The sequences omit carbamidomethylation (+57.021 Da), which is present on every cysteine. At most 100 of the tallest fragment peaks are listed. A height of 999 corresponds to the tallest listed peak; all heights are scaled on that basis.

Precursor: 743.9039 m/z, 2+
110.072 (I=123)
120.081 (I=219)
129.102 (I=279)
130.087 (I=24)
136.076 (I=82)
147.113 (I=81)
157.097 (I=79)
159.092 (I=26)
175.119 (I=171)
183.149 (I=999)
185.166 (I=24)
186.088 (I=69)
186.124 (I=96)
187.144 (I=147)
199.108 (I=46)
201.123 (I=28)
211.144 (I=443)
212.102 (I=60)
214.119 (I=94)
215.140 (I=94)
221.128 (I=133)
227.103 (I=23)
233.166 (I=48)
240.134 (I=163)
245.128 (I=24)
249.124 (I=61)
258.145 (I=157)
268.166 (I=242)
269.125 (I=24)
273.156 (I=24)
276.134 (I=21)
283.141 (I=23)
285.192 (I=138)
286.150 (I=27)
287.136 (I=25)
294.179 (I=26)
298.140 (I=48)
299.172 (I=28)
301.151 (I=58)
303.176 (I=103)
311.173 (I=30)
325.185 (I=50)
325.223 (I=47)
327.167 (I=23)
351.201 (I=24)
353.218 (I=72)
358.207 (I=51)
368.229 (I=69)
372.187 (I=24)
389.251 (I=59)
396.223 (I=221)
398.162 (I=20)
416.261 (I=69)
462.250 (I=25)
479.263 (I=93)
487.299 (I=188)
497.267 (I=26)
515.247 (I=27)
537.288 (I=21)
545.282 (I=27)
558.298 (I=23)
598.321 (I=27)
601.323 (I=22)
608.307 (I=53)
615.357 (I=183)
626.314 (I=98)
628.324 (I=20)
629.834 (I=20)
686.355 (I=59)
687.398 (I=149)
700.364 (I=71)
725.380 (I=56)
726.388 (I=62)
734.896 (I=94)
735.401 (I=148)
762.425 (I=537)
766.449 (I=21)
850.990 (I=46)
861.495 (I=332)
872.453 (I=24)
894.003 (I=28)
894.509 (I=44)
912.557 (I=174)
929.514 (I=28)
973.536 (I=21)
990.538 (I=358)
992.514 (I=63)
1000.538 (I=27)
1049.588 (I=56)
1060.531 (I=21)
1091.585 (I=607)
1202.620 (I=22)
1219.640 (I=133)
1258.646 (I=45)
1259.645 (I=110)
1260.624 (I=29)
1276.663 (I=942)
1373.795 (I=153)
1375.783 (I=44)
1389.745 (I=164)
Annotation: immonium F (120.081), y1 (175.119), a2 (183.149), GQ internal (186.088), b2 (211.144), b3 (268.166), GQT-H2O internal (269.125), FQ internal (276.134), y2-NH3 (286.150), GQT internal (287.136), LGQ internal (299.172), y2 (303.176), a4 (368.229), b4 (396.223), y3 (416.261), b5-H2O (479.263), y4 (487.299), b5 (497.267), y9-H2O++ (537.288), a6 (598.321), y10-H2O++ (601.323), b6-H2O (608.307), y5 (615.357), b6 (626.314), y11-H2O++ (629.834), b7 (725.380), prec-H2O++ (734.896), prec-H2O++ isotope (735.401), y6 (762.425), y7 (861.495), b8 (872.453), y8 (990.538), y9 (1091.585), y10-NH3 (1202.620), y10 (1219.640), y11-H2O (1258.646), y11-NH3 (1259.645), y11 (1276.663), y12 (1389.745)
Proposed sequence: PLGQTEVFQALQR
Reliability: confident, 99%
PTMs: none; Elemental formula: C66H107N19O20; Theoretical neutral mass: 1485.7940 Da; Mass error: -0.5 ppm; Explained intensity: 65%; Residues the ladder does not order: none

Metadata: Sample organism: Homo sapiens. Experimental condition: run type: fraction series; strain: Hep3B; material: cells; health: hepatocellular carcinoma; method: Q Exactive, data-dependent LC-MS/MS; fraction: fraction 14. How were the ions fragmented? By HCD.